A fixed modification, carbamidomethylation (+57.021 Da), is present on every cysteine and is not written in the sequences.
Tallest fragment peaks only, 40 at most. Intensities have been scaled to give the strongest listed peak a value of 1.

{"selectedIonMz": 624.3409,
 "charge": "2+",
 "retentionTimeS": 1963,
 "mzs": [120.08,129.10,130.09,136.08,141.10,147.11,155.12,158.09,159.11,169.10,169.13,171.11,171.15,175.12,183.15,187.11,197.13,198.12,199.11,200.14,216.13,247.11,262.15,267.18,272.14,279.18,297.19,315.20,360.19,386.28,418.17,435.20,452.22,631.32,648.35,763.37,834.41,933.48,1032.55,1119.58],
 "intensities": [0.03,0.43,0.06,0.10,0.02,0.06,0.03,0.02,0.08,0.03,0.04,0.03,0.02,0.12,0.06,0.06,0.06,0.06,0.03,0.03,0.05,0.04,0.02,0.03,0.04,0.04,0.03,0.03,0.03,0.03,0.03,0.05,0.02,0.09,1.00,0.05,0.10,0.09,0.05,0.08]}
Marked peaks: 175.12 y1, 452.22 y3, 648.35 y5, 763.37 y6, 834.41 y7, 933.48 y8, 1032.55 y9, 1119.58 y10, 216.13 b2, 315.20 b3, 158.09 y1-NH3, 272.14 y2-NH3, 435.20 y3-NH3, 631.32 y5-NH3, 198.12 b2-H2O, 199.11 b2-NH3, 297.19 b3-H2O, 159.11 SV-CO internal, 169.10 SV-H2O internal, 169.13 PV-CO internal, 171.11 VA internal, 187.11 SV internal, 197.13 PV internal, 360.19 PVY internal, 136.08 imm(Y)
Suggested sequence: KSVVADPVYNR
Confidence in the match: confident, 99%
Theoretical neutral mass: 1246.6670 Da
Explained intensity: 72%
Protein match: Hydro-lyase, tartrate/fumarate family, alpha subunit (TDE_1520, Q73MI8)
Protein positions: 108-118
Taxon: Treponema denticola

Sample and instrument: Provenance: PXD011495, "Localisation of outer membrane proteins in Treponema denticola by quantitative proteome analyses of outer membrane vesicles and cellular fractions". The sample analysed here came from Treponema denticola ATCC 35405. Protease: trypsin. Tandem mass spectra were obtained on Q Exactive.